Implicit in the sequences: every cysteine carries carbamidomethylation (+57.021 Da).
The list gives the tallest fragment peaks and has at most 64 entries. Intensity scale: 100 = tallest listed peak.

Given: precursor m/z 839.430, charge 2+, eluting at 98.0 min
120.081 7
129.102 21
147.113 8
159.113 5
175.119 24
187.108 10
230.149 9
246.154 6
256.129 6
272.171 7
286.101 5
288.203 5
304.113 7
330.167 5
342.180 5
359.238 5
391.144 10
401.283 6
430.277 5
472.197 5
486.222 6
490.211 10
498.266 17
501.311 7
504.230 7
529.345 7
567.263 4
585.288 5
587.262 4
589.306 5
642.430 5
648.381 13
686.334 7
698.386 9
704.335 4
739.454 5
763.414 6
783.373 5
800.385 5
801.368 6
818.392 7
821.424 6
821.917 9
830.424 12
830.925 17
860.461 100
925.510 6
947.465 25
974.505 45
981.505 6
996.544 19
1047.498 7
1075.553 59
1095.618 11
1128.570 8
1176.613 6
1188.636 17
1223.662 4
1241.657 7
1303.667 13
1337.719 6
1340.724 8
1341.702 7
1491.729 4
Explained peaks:
ion	m/z
y1 +R	175.12
y2 +A	246.15
y3 +L	359.24
y4 +A	430.28
y5 +A	501.31
y6 +F	648.38
y7 +D	763.41
y8 +P	860.46
y9 +N	974.51
y10 +T	1075.55
y11 +L	1188.64
y12 +D	1303.67
y14 +ST	1491.73
b2 +VS	187.11
b5 +STD	490.21
b7 +LT	704.34
b8 +N	818.39
b3-H2O	256.13
b5-H2O	472.20
b6-H2O	585.29
b7-H2O	686.33
b8-H2O	800.39
b8-NH3	801.37
a2	159.11
p-H2O^2+	830.42
p-NH3^2+	830.93
internal-STD-H2O	286.10
internal-STD	304.11
internal-TDL	330.17
internal-SSTD	391.14
immonium F	120.08
Proposed sequence: VSSTDLTNPDFAALAR (prob. 99%)
Calculated mass: 1676.8370 Da | Explained intensity: 62% | Backbone bonds with an ion: 13 of 15 | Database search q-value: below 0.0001 | Order not shown by the fragments: V1-S2, S3-T4

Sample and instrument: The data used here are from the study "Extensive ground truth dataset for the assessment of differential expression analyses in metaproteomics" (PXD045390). Proteins were cut into peptides with trypsin. Instrument and fragmentation method: Orbitrap Exploris 480, HCD.